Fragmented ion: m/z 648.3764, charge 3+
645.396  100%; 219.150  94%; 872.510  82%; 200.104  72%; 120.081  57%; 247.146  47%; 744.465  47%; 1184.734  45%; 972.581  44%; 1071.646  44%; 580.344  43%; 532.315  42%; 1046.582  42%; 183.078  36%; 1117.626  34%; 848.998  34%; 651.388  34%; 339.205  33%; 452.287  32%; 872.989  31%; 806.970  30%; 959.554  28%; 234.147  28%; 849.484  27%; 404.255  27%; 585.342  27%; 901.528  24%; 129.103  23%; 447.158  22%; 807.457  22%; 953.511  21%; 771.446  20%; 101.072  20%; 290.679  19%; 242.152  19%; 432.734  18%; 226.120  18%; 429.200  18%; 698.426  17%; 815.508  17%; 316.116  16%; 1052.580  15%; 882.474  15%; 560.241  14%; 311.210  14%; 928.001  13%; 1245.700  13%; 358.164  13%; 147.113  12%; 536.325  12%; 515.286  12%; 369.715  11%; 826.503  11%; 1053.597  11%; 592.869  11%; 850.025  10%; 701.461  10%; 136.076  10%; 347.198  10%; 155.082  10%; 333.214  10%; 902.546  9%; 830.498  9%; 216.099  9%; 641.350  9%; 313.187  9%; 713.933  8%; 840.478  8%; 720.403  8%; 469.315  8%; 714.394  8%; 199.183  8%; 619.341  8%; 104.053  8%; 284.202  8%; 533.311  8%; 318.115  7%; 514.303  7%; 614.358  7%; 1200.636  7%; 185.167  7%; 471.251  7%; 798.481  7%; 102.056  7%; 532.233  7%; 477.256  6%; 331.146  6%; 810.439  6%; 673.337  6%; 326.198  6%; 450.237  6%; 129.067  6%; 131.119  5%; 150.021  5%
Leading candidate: VFPGALLQASSGAVLQAVSK
Assignment confidence: 99%
Elemental formula: C88H147N23O26
Precursor error: +9.6 ppm
Matched intensity: 52%
Organism: Nitratidesulfovibrio vulgaris
Residues the ladder does not order: V1-F2, P3-L6
Marked peaks:
| m/z | ion |
|---|---|
| 101.072 | Q immonium |
| 120.081 | F immonium |
| 129.067 | internal GA |
| 129.103 | y1-H2O |
| 147.113 | y1 |
| 155.082 | internal PG |
| 216.099 | internal SGA |
| 219.150 | a2 |
| 226.120 | internal PGA |
| 234.147 | y2 |
| 242.152 | internal LQ |
| 247.146 | b2 |
| 313.187 | internal LQA |
| 333.214 | y3 |
| 339.205 | internal PGAL |
| 404.255 | y4 |
| 452.287 | internal PGALL |
| 514.303 | y5-H2O |
| 515.286 | y5-NH3 |
| 532.315 | y5 |
| 580.344 | internal PGALLQ |
| 585.342 | b6 |
| 645.396 | y6 |
| 698.426 | b7 |
| 744.465 | y7 |
| 798.481 | y8-NH3 |
| 815.508 | y8 |
| 840.478 | y18-NH3++ |
| 848.998 | y18++ |
| 872.510 | y9 |
| 959.554 | y10 |
| 1046.582 | y11 |
| 1117.626 | y12 |
| 1245.700 | y13 |
Likely co-fragmented peptide: AQMADEIIVAAEKLLAEK/3 at m/z 648.36, with b2 200.104, b3 331.146, y6 701.461, y7 830.498, y9 972.581, y10 1071.646, y11 1184.734

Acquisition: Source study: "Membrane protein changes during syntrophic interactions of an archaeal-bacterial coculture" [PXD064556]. Organisms in this study: Nitratidesulfovibrio vulgaris str. Hildenborough and Methanococcus maripaludis S2. Proteins were digested with trypsin. Fragmentation: HCD; instrument: Orbitrap Exploris 480.